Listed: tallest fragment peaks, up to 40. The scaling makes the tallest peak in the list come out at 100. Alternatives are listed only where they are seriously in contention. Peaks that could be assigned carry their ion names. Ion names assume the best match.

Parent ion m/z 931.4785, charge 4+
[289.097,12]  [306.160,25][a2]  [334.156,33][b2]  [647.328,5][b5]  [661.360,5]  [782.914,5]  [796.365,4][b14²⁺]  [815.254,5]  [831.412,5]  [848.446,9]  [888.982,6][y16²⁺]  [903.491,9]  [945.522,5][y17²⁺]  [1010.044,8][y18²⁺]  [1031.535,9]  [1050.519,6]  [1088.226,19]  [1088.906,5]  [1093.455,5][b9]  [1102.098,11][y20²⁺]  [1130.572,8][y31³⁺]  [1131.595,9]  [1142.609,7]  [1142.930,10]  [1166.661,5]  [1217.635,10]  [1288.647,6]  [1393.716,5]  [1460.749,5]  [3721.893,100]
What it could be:
1. FWKGQDESDDAIKALELLTGTPREEFSVTSKPK, probability 90%
Monoisotopic mass: 3721.8839 Da; Mass error: +0.3 ppm; Share of listed intensity explained: 31%; Bonds covered: 8 of 32; From protein: DNA topoisomerase (ATP-hydrolyzing) (top6A, A0A060HVM6); Position in protein: 116-148; Measured neutral mass: 3721.885 Da; Order taken from the database: F1-W2, K3-Q5, D6-D9, D10-K13, L18-K33

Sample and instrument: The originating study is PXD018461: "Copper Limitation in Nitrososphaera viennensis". The sample derives from Nitrososphaera viennensis EN76. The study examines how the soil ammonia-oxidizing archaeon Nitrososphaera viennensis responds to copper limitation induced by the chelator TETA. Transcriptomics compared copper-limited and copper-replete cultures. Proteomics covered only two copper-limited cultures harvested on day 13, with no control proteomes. Recorded for this sample: strain: EN76; material: cells; treatment: copper limitation (TETA chelator); time: 13 days; extract: TRIzol protein extract. Proteins were cut into peptides with trypsin. The mass spectrometer was Q Exactive Plus. Fragment peaks have been charge-reduced to 1+ wherever their charge could be determined.